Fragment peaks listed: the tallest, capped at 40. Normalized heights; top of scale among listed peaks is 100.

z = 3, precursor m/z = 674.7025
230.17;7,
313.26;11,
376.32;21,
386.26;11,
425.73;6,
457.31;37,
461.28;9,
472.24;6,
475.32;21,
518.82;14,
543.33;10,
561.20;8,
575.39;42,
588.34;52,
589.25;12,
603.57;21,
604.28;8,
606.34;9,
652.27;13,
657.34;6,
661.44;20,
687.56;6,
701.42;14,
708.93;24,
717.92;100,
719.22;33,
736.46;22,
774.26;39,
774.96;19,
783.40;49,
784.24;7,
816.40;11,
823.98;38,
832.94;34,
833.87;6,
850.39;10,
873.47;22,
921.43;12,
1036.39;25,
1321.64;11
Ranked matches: not identified

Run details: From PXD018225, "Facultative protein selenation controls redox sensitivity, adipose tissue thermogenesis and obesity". Organism(s): Mus musculus. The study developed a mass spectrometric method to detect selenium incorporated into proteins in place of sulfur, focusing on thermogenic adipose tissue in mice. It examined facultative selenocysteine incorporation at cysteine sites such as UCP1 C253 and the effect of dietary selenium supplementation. Protease used: trypsin. The fragmentation method was CID, and the measurements were made on LTQ Orbitrap Velos. The fragment scans are low resolution (about ±0.5 m/z).